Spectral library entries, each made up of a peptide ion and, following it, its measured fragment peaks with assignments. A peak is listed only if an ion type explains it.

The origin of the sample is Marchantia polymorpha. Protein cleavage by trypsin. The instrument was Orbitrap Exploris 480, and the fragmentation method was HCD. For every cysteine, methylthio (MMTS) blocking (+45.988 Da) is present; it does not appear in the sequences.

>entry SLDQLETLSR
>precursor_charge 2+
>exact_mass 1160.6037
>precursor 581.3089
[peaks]
173.128=100 a2
175.119=9 y1
183.113=4 b2-18
201.123=32 b2
229.118=4 int LD
244.092=20 int DQ
245.124=3 y2-17
262.150=9 y2
298.140=4 b3-18
316.149=9 b3
357.176=6 int LDQ
375.235=6 y3
414.731=5 y7-18^2+
444.208=4 b4
476.282=22 y4
587.314=6 y5-18
605.324=46 y5
718.408=43 y6
828.456=4 y7-18
829.441=12 y7-17
846.466=24 y7
944.472=6 y8-17
961.493=64 y8
Estimated probability: 99%